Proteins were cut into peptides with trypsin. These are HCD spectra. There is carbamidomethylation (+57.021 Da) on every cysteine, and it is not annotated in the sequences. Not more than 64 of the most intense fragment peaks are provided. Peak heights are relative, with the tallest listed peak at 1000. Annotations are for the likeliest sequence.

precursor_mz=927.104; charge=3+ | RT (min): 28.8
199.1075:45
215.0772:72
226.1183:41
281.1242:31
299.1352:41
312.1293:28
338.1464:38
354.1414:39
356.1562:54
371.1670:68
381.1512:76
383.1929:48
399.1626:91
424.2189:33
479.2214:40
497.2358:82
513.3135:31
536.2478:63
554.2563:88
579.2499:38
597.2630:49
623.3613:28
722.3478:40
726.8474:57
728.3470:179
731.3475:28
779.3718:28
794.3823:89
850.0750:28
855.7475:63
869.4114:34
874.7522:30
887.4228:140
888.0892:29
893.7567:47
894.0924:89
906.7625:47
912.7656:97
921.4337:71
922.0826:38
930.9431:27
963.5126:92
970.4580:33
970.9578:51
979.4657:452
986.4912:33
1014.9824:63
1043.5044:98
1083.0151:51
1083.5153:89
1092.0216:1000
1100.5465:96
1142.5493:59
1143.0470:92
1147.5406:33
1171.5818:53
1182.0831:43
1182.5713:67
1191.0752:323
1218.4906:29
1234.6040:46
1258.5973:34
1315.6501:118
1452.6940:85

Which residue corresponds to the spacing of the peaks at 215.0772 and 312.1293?
The gap equals 97.0521 and corresponds to proline (P), which has a residue mass of 97.0528.

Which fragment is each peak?
513.3135 is y5; 986.4912 is y11; 1100.5465 is y13; 1171.5818 is y14; 1258.5973 is y15; 1315.6501 is y16; 1452.6940 is y17; 726.8474 is y17^2+; 887.4228 is y20^2+; 930.9431 is y21^2+; 979.4657 is y22^2+; 1014.9824 is y23^2+; 1092.0216 is y25^2+; 1142.5493 is y26^2+; 1191.0752 is y27^2+; 855.7475 is y29^3+; 874.7522 is y30^3+; 893.7567 is y31^3+; 215.0772 is b3; 312.1293 is b4; 399.1626 is b5; 597.2630 is b7; 1083.5153 is y13-17; 970.4580 is y22-18^2+; 970.9578 is y22-17^2+; 1083.0151 is y25-18^2+; 1182.5713 is y27-17^2+; 381.1512 is b5-18; 579.2499 is b7-18; 371.1670 is a5; 921.4337 is parent-17^3+; 199.1075 is internal-PT; 226.1183 is internal-PGA; 299.1352 is internal-GGPS; 383.1929 is internal-PSPT; 424.2189 is internal-PTPGA; 894.0924 is y31^3+ isotope; 1143.0470 is y26^2+ isotope

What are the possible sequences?
* (carb)-GGGPSPTPGAPSPSHHGSAGGGGGSSQGPALR (very high, 99%)